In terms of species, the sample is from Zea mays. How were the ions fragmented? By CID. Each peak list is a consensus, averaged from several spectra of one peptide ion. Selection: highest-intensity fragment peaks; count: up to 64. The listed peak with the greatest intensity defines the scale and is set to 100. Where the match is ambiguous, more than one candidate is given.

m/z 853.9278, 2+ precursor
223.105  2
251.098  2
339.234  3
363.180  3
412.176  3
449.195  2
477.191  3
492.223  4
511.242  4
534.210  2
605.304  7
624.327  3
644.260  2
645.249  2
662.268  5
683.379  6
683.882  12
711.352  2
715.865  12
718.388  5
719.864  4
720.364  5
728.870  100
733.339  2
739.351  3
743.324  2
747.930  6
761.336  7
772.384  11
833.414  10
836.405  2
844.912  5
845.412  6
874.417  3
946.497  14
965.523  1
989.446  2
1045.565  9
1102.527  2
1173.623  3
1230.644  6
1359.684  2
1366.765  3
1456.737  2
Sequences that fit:
1. YSPEGQVLDILEDTK, secure
PTMs: none
Chemical formula: C75H119N17O28
Calculated mass: 1705.8410 Da
Intensity explained: 83%
Annotated peaks:
223.105  2 <a2>
251.098  2 <b2>
339.234  3 <unknown>
363.180  3 <y3>
412.176  3 <internal PEGQ>
449.195  2 <a4>
477.191  3 <b4>
492.223  4 <y4>
511.242  4 <internal PEGQV>
534.210  2 <b5>
605.304  7 <y5>
624.327  3 <internal PEGQVL>
644.260  2 <b6-H2O>
645.249  2 <b6-NH3>
662.268  5 <b6>
683.379  6 <unknown>
683.882  12 <unknown>
711.352  2 <unknown>
715.865  12 <unknown>
718.388  5 <y6>
719.864  4 <y13-H2O++>
720.364  5 <y13-NH3++>
728.870  100 <y13++>
733.339  2 <a7>
739.351  3 <unknown>
743.324  2 <b7-H2O>
747.930  6 <unknown>
761.336  7 <b7>
772.384  11 <y14++>
833.414  10 <y7>
836.405  2 <unknown>
844.912  5 <precursor-H2O++>
845.412  6 <precursor-NH3++>
874.417  3 <b8>
946.497  14 <y8>
965.523  1 <unknown>
989.446  2 <b9>
1045.565  9 <y9>
1102.527  2 <b10>
1173.623  3 <y10>
1230.644  6 <y11>
1359.684  2 <y12>
1366.765  3 <unknown>
1456.737  2 <y13>